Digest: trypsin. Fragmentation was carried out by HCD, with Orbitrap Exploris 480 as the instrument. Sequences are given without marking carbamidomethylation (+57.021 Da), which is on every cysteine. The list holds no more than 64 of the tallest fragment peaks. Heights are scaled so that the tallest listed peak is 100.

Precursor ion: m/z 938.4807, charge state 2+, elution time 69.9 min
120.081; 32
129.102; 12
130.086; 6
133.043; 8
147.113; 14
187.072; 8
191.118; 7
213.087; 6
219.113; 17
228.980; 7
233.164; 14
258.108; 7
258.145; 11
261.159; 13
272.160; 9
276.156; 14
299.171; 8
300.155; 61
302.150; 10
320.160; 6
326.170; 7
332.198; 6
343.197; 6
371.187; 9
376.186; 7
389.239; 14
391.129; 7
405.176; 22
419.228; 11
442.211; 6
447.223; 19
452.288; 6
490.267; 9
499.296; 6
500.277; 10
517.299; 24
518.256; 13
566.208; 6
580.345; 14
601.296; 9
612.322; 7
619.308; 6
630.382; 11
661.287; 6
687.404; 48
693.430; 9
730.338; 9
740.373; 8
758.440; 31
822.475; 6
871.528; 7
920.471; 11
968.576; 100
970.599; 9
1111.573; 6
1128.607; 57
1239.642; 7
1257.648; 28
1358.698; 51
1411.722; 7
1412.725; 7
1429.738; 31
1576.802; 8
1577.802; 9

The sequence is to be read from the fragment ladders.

The precursor, m/z 938.4807 with charge state 2+, has neutral mass 1874.947 Da.

Reading from the C-terminal end, the y series starts at water plus a proton (19.018):
y1 147.113: +128.095 = K
y2 276.156: +129.043 = E
y3 389.239: +113.083 = L/I
y4 517.299: +128.060 = Q
y5 630.382: +113.083 = L/I
y6 687.404: +57.022 = G
y7 758.440: +71.036 = A
y8 871.528: +113.088 = L/I
y9 968.576: +97.048 = P
y10 1128.607: +160.031 = C(+57.02)
y11 1257.648: +129.041 = E
y12 1358.698: +101.050 = T
y13 1429.738: +71.040 = A
y14 1576.802: +147.064 = F
Delta (MH+ - last y): 299.15 = perhaps L/I + W (order unknown)

b series (read from the N-terminus; start 1.007, a proton):
b? 187.072: +186.065 = perhaps W, or A + D, or E + G (order unknown)
b? 300.155: +113.083 = L/I
b? 447.223: +147.068 = F
b? 518.256: +71.033 = A
b? 619.308: +101.052 = T

Sequence with mass gaps: [186.065 Da]LFATECPLAGLQLEK. L stands for leucine or isoleucine, which have the same mass.

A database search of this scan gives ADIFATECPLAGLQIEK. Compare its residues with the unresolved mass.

Gap 186.065 -> AD (186.064)
Whole peptide: calculated 1874.945 Da, measured 1874.947.

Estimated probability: 99%
Peak labels: {"y9": 968.576, "b3": 300.155, "y10": 1128.607, "y12": 1358.698, "y6": 687.404, "imm(F)": 120.081, "y7": 758.440, "y13": 1429.738, "y11": 1257.648, "y4": 517.299, "b4": 447.223, "internal-FA": 219.113, "y3": 389.239, "internal-PLAGLQ": 580.345, "internal-IF-28": 233.164, "y2": 276.156, "y1": 147.113, "internal-IF": 261.159, "b5": 518.256, "y1-18": 129.102, "y5": 630.382, "y2-18": 258.145, "a4": 419.228, "internal-FAT-18": 302.150, "a5": 490.267, "b7-18": 730.338, "a3": 272.160, "b6-18": 601.296, "y14 isotope": 1577.802, "internal-GLQ": 299.171, "b2": 187.072, "y14": 1576.802, "imm(C(cam))": 133.043, "internal-FA-28": 191.118, "internal-DIF": 376.186, "internal-TEC": 391.129, "y11-18": 1239.642, "y8": 871.528, "y13-18 isotope": 1412.725, "y13-18": 1411.722, "y10-17": 1111.573, "internal-CPLA": 442.211, "internal-PLAGL": 452.288, "internal-FAT": 320.160, "y1-17": 130.086, "internal-IFA": 332.198, "b6": 619.308}